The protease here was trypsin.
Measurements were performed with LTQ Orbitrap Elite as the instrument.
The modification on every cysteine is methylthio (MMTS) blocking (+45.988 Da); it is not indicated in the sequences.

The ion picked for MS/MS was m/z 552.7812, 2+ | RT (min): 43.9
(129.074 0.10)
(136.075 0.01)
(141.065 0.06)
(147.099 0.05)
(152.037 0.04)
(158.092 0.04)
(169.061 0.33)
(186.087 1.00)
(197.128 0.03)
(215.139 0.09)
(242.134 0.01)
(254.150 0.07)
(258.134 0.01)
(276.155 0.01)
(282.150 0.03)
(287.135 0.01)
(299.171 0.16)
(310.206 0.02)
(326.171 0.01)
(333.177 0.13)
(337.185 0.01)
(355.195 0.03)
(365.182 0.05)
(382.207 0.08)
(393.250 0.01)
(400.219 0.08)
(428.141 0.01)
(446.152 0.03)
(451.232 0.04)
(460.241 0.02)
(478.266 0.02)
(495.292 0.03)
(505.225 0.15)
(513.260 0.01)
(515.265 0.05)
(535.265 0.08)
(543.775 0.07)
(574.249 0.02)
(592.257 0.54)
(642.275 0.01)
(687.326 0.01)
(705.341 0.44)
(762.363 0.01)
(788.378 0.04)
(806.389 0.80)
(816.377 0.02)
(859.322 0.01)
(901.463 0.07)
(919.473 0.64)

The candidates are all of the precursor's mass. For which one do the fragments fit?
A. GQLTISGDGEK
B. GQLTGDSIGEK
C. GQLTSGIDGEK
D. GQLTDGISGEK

A.

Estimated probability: 99%
Assigned peaks:
m/z 186.09: b2
m/z 806.39: y8
m/z 919.47: y9
m/z 592.26: y6
m/z 705.34: y7
m/z 169.06: b2-NH3
m/z 299.17: b3
m/z 505.23: y5
m/z 333.18: y3
m/z 215.14: int. LT
m/z 382.21: b4-H2O
m/z 400.22: b4
m/z 543.78: precursor-H2O++
m/z 901.46: y9-H2O
m/z 515.27: y10-H2O++
m/z 451.23: y9-H2O++
m/z 158.09: a2
m/z 788.38: y8-H2O
m/z 495.29: b5-H2O
m/z 197.13: int. LT-H2O
m/z 574.25: y6-H2O
m/z 460.24: y9++
m/z 276.16: y2
m/z 687.33: y7-H2O